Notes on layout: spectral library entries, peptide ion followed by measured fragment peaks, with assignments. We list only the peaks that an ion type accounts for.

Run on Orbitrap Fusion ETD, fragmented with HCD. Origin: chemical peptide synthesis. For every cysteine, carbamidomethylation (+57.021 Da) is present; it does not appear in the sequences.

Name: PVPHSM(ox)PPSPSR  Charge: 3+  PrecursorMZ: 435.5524
#1 169.1335;33 <a2>
#2 197.1283;23 <b2>
#3 235.1192;5 <PH internal>
#4 259.6384;1 <b5²⁺>
#5 320.6736;28 <y6²⁺>
#6 324.1524;6 <b6-H2O²⁺>
#7 333.1571;17 <b6²⁺>
#8 359.2032;5 <y3>
#9 370.1773;5 <y10³⁺>
#10 381.6837;1 <b7²⁺>
#11 394.1899;1 <y7²⁺>
#12 414.2184;9 <parent-CH4SO³⁺>
#13 429.5485;9 <parent-H2O³⁺>
#14 431.2415;2 <b4>
#15 437.7046;2 <y8²⁺>
#16 446.2329;1 <y4>
#17 469.1870;3 <PHSM(ox) internal>
#18 506.2368;4 <y9²⁺>
#19 522.7647;9 <y10-CH4SO²⁺>
#20 543.2874;10 <y5>
#21 545.7587;10 <y10-H2O²⁺>
#22 554.7635;100 <y10²⁺>
#23 604.2960;7 <y11²⁺>
#24 640.3417;20 <y6>
#25 647.2886;2 <b6-H2O>
#26 665.3051;8 <b6>
#27 874.4086;4 <y8>
Assignment confidence: high, 99%

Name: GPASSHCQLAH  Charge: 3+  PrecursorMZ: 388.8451
#1 110.0712;85 <immonium H>
#2 127.0864;67 <a2>
#3 131.0812;2 <AS-CO internal>
#4 141.1019;5 <PA-CO internal>
#5 155.0811;27 <b2>
#6 156.0765;100 <y1>
#7 159.0759;2 <AS internal>
#8 169.0978;2 <PA internal>
#9 209.1033;2 <y2-H2O>
#10 225.0977;6 <SH internal>
#11 226.1187;3 <b3>
#12 227.1135;22 <y2>
#13 289.0960;3 <CQ internal>
#14 340.1977;5 <y3>
#15 369.8371;24 <y10³⁺>
#16 383.1754;28 <y6²⁺>
#17 402.1788;5 <CQL internal>
#18 417.6845;2 <y7-H2O²⁺>
#19 426.6931;18 <y7²⁺>
#20 470.2086;27 <y8²⁺>
#21 473.2213;3 <CQLA internal>
#22 480.2233;2 <PASSH internal>
#23 505.7260;46 <y9²⁺>
#24 539.2391;2 <HCQL internal>
#25 628.2856;20 <y5>
#26 765.3456;6 <y6>
#27 766.3388;6 <y6 isotope>
#28 852.3780;3 <y7>
Assignment confidence: high, 99%

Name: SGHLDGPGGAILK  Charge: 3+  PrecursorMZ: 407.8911
#1 110.0712;51 <immonium H>
#2 127.0862;10 <GP-CO internal>
#3 129.1022;35 <y1-H2O>
#4 130.0858;24 <y1-NH3>
#5 147.1126;37 <y1>
#6 155.0808;4 <GP internal>
#7 157.1334;4 <AI-CO internal>
#8 185.1271;4 <AI internal>
#9 186.0866;8 <GGA internal>
#10 195.0871;11 <GH internal>
#11 242.1496;13 <GAI internal>
#12 242.1889;3 <y2-H2O>
#13 251.1482;10 <HL internal>
#14 260.1959;51 <y2>
#15 264.1085;4 <b3-H2O>
#16 282.1183;27 <b3>
#17 283.1410;8 <PGGA internal>
#18 299.1711;35 <GGAI internal>
#19 308.1719;4 <GHL internal>
#20 328.2102;28 <y7²⁺>
#21 361.1640;3 <b8²⁺>
#22 373.2802;11 <y3>
#23 380.6700;3 <b9-H2O²⁺>
#24 395.2026;11 <b4>
#25 396.2212;4 <PGGAI internal>
#26 423.1965;4 <GHLD internal>
#27 444.3177;5 <y4>
#28 492.2171;14 <b5-H2O>
#29 501.3382;21 <y5>
#30 510.2278;7 <b5>
#31 539.2529;16 <a6>
#32 549.2434;21 <b6-H2O>
#33 558.3598;100 <y6>
#34 567.2509;88 <b6>
#35 655.4155;4 <y7>
Assignment confidence: high, 99%